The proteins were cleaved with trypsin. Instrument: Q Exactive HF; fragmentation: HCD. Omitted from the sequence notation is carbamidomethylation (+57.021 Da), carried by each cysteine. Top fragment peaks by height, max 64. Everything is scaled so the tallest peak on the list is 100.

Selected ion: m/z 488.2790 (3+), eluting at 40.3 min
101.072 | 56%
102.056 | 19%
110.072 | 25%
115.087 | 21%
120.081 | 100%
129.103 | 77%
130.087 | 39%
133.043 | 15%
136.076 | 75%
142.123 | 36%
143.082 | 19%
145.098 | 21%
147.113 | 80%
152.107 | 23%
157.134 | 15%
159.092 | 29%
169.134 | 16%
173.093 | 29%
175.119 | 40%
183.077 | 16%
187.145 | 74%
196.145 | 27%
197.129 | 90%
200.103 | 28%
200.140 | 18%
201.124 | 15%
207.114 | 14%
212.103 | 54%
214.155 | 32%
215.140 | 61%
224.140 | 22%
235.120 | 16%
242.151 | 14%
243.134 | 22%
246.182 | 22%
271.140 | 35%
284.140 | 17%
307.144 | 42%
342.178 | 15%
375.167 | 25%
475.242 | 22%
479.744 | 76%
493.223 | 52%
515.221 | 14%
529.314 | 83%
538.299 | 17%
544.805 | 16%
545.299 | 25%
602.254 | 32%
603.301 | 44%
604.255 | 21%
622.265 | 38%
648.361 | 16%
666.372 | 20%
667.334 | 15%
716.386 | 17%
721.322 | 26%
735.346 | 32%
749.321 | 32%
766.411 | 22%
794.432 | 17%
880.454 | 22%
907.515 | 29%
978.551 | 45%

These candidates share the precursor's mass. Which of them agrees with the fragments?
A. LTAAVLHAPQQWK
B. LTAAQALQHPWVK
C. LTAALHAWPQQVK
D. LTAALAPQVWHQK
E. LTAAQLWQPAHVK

Pick B, LTAAQALQHPWVK. Matching b and y ions: 2 for A, 8 for B, 4 for C, 2 for D and 4 for E.

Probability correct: 99%
Marked peaks: 197.13 [b2-H2O+], 529.31 [y4+], 147.11 [y1+], 129.10 [y1-H2O+], 187.15 [a2+], 215.14 [b2+], 101.07 [imm(Q)], 978.55 [y8+], 130.09 [y1-NH3+], 271.14 [int. AAQ], 159.09 [imm(W)], 907.52 [y7+], 545.30 [y9-NH3++], 110.07 [imm(H)], 246.18 [y2+], 666.37 [y5+], 538.30 [b6-H2O+], 794.43 [y6+], 342.18 [int. AAQA]